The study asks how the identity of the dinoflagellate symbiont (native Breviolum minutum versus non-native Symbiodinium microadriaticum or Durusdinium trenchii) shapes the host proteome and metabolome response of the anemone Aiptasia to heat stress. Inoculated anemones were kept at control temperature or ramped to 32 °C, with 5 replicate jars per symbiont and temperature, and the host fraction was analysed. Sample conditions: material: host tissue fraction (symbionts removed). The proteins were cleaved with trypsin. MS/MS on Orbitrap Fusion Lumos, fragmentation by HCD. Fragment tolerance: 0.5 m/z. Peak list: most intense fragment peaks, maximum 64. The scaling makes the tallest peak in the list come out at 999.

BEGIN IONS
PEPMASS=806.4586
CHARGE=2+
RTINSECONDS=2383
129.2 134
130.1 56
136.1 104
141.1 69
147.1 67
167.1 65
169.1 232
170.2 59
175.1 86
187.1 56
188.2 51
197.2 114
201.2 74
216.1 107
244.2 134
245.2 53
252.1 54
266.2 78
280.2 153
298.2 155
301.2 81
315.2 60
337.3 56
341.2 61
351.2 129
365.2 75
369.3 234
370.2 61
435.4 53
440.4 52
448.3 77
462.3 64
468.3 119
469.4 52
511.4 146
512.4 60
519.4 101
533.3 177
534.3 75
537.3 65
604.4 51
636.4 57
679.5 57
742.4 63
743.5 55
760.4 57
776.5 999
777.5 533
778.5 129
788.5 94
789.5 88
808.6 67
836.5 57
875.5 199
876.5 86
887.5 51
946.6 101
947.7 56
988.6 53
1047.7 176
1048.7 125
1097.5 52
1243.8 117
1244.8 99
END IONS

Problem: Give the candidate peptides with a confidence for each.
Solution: EAPAPVTAVPPAPVAPK
Confidence: 0.99

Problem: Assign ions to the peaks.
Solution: y1 (147.1), y2 (244.2), y3 (315.2), y5 (511.4), y7 (679.5), y8 (776.5), y9 (875.5), y10 (946.6), y11 (1047.7), y13 (1243.8), b2 (201.2), b3 (298.2), b4 (369.3), b9 (836.5), y1-18 (129.2), b3-18 (280.2), b4-18 (351.2), b5-18 (448.3), a4 (341.2), a6 (537.3), a9 (808.6), b4 13C (370.2), y5 13C (512.4), y8 13C (777.5), y9 13C (876.5), y10 13C (947.7), y11 13C (1048.7), y13 13C (1244.8)

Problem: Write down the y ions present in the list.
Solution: y1, y2, y3, y5, y7, y8, y9, y10, y11 and y13.

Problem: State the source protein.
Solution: Uncharacterized protein (A0A913X1R2), residues 114 to 130.